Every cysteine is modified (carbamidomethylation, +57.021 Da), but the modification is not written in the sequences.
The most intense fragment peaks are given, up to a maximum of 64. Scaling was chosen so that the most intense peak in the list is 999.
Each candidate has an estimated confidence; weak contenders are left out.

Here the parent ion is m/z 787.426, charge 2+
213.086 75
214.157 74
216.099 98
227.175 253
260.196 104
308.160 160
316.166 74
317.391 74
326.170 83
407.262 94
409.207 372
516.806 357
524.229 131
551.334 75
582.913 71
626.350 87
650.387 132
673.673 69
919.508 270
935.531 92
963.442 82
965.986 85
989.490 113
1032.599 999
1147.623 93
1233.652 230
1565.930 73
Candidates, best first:
* (-17.03)-QTLTDPATIKDFLK, confident, 99%
Molecular formula: C72H116N16O23; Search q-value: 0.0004; Protein: Acireductone dioxygenase (mtnD, B1XPT2); Position in protein: 11-24
Identified fragments: y2 260.196, y3 407.262, y5 650.387, y9 1032.599, y9^2+ 516.806, y10 1147.623, b2 213.086, b3 326.170, b3-18 308.160, b4-18 409.207, b5-18 524.229, PATIKD internal 626.350

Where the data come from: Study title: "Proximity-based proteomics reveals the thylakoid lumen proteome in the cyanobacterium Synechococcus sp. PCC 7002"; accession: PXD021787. Species in the dataset: Synechococcus sp. and Picosynechococcus sp. PCC 7002. APEX2 proximity labelling was used to map the thylakoid lumen proteome of the cyanobacterium Synechococcus sp. PCC 7002. Biotinylated proteins from cells expressing lumen-targeted PsbU-APEX2 were compared with those from cells expressing cytoplasmic GFP-APEX2 (two independent samples each) by label-free proteomics. The protease used was trypsin. Spectrometer: Q Exactive HF-X. Where isotope peaks gave a fragment's charge, it was converted to its singly charged m/z.